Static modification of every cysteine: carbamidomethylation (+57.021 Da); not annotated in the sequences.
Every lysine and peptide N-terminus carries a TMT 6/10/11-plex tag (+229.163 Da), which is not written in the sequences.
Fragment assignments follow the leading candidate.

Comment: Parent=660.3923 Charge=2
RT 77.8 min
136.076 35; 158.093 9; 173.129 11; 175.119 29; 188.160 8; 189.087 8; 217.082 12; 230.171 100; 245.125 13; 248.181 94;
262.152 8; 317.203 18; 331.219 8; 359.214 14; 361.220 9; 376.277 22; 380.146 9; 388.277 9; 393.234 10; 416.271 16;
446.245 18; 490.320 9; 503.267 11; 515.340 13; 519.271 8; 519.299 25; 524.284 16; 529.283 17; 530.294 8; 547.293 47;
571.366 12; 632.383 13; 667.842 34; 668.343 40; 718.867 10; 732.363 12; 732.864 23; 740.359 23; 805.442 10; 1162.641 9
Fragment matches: 376.277 = y1+; 490.320 = y2+; 805.442 = y4+; 317.203 = b1+; 416.271 = b2+; 515.340 = b3+; 388.277 = a2+; 230.171 = whole tag
Peptide: SVVWENK
Est. probability: 0.90
Alternative assignments: none in contention
Modifications: only the fixed ones
Formula: C55[13C]8H100N12[15N]2O16
Calculated monoisotopic mass: 1318.7651 Da
Mass error: +3.8 ppm
Bond coverage: 5 of 6
Order taken from the database: W4-E5

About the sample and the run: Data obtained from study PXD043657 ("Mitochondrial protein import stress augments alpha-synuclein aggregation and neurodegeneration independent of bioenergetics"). The sample comes from Mus musculus. Experimental condition: material: spinal cord, Triton X-100 insoluble fraction; extract: 0.5% Triton X-100 insoluble fraction. Enzyme: trypsin. The experiment used Orbitrap Fusion Lumos as its mass spectrometer.